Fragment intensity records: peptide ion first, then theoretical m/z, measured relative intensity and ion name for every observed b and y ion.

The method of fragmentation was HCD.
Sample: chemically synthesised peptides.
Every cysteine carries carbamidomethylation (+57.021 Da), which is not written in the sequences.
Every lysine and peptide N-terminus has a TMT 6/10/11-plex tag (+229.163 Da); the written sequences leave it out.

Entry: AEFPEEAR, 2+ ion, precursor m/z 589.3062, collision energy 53
175.119,75 "y1";
246.156,38 "y2";
301.207,46 "b1";
375.199,12 "y3";
430.250,100 "b2";
504.241,2 "y4";
577.318,41 "b3";
601.294,8 "y5";
674.371,2 "b4";
748.362,4 "y6";
803.414,3 "b5"

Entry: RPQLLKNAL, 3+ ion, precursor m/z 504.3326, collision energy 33
132.102,17 "y1";
193.639,31 "b1²⁺";
203.139,22 "y2";
242.166,13 "b2²⁺";
306.195,15 "b3²⁺";
317.182,11 "y3";
362.737,26 "b4²⁺";
386.271,43 "b1";
419.279,26 "b5²⁺";
483.324,28 "b2";
563.363,26 "y8²⁺";
597.908,43 "b6²⁺";
674.440,100 "y4";
787.524,56 "y5";
900.608,17 "y6";
1125.719,20 "y8"

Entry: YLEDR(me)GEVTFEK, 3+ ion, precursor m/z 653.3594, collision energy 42
326.697,3 "y3²⁺";
376.276,100 "y1";
393.234,83 "b1";
460.756,11 "b5²⁺";
489.266,2 "b6²⁺";
505.318,67 "y2";
506.318,66 "b2";
553.788,25 "b7²⁺";
603.322,4 "b8²⁺";
604.845,34 "y8²⁺";
635.360,48 "b3";
652.387,67 "y3";
653.846,13 "b9²⁺";
662.359,18 "y9²⁺";
726.880,4 "y10²⁺";
727.380,10 "b10²⁺";
750.387,64 "b4";
753.434,68 "y4";
783.422,5 "y11²⁺";
791.901,9 "b11²⁺";
852.503,22 "y5";
981.545,6 "y6";
1038.567,22 "y7";
1106.568,7 "b7"

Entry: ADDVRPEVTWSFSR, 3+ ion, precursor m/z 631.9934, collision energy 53
175.119,53 "y1";
262.151,10 "y2";
301.207,20 "b1";
392.193,7 "y6²⁺";
393.719,4 "b5²⁺";
409.219,18 "y3";
416.234,53 "b2";
442.245,2 "b6²⁺";
496.251,9 "y4";
506.767,6 "b7²⁺";
531.261,100 "b3";
630.330,6 "b4";
682.331,5 "y5";
783.378,5 "y6";
882.447,4 "y7";
1011.489,3 "y8";
1108.542,5 "y9"

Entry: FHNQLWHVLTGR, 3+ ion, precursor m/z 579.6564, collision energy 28
175.119,17 "y1";
232.140,2 "y2";
257.652,5 "b2²⁺";
314.674,19 "b3²⁺";
333.188,9 "y3";
341.703,31 "y6²⁺";
377.239,5 "b1";
378.703,100 "b4²⁺";
434.743,11 "y7²⁺";
435.245,38 "b5²⁺";
446.272,41 "y4";
491.285,5 "y8²⁺";
514.298,21 "b2";
528.285,10 "b6²⁺";
545.341,54 "y5";
596.814,25 "b7²⁺";
612.336,3 "y10²⁺";
628.340,12 "b3";
646.349,9 "b8²⁺";
680.865,5 "y11²⁺";
682.399,69 "y6";
702.891,3 "b9²⁺";
756.399,17 "b4";
868.479,50 "y7";
869.483,47 "b5";
981.563,11 "y8";
1055.562,19 "b6";
1109.621,3 "y9";
1223.664,2 "y10"

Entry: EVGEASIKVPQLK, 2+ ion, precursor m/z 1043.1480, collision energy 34
359.213,26 "b1";
376.276,25 "y1";
458.281,14 "b2";
489.360,12 "y2";
515.303,5 "b3";
585.902,6 "y6²⁺";
617.418,2 "y3";
636.882,15 "b8²⁺";
642.444,4 "y7²⁺";
644.345,17 "b4";
685.960,7 "y8²⁺";
686.416,17 "b9²⁺";
714.471,100 "y4";
715.382,7 "b5";
721.479,11 "y9²⁺";
734.942,2 "b10²⁺";
786.000,2 "y10²⁺";
798.972,12 "b11²⁺";
802.414,13 "b6";
813.540,16 "y5";
814.511,9 "y11²⁺";
855.514,9 "b12²⁺";
864.045,13 "y12²⁺";
915.498,10 "b7";
1170.797,9 "y6";
1272.756,22 "b8";
1283.881,3 "y7";
1370.914,5 "y8";
1371.825,25 "b9";
1441.951,2 "y9";
1628.015,3 "y11";
1710.020,1 "b12"

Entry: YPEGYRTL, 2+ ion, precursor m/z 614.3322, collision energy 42
132.102,8 "y1";
233.150,15 "y2";
389.251,6 "y3";
393.234,100 "b1";
490.286,5 "b2";
498.261,10 "b6²⁺";
548.785,3 "b7²⁺";
552.314,3 "y4";
609.336,50 "y5";
619.329,32 "b3";
676.350,58 "b4";
738.378,8 "y6";
835.431,70 "y7";
839.414,15 "b5"

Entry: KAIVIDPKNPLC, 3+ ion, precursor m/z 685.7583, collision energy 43
179.048,26 "y1";
292.133,13 "y2";
294.218,23 "b1²⁺";
329.736,67 "b2²⁺";
386.278,100 "b3²⁺";
389.185,14 "y3";
435.812,47 "b4²⁺";
492.355,8 "b5²⁺";
503.228,2 "y4";
549.868,49 "b6²⁺";
587.428,14 "b1";
658.465,11 "b2";
771.549,12 "b3";
777.023,2 "b8²⁺";
834.045,2 "b9²⁺";
860.486,1 "y5";
870.618,10 "b4";
957.539,14 "y6";
983.702,3 "b5";
1072.566,1 "y7";
1098.729,17 "b6"